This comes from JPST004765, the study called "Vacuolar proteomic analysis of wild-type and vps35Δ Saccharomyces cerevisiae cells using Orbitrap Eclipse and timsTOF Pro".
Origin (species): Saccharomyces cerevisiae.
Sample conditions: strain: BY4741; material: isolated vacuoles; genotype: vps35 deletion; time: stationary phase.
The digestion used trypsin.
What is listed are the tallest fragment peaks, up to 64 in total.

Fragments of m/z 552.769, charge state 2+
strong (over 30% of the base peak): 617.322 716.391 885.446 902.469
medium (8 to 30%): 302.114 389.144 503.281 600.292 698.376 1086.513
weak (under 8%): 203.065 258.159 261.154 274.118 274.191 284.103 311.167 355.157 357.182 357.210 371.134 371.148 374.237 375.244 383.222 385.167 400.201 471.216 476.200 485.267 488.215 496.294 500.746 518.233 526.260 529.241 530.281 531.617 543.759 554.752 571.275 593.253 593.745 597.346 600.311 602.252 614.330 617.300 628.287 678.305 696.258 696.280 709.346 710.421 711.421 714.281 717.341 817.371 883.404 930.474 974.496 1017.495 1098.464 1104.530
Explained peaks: y(5) (617.322), y(6) (716.391), y(7) (902.469), y(7)-NH3 (885.446), b(3) (389.144), y(5)-NH3 (600.292), int. DW (302.114), y(4) (503.281), y(6)-H2O (698.376), precursor (1104.530), precursor-H2O++ (543.759), y(2) (261.154), b(4) (488.215), y(3) (374.237), b(5) (602.252), int. WVNE (529.241), b(3)-H2O (371.134), int. WVN (400.201), y(3)-NH3 (357.210), b(2) (203.065), y(4)-H2O (485.267), int. NELN (471.216), y(8) (1017.495), int. DW-CO (274.118)
Top candidate: SDWVNELNK
Assignment confidence: firm
Molecular formula: C48H73N13O17
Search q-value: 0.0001
Stretches of unproven order: N8-K9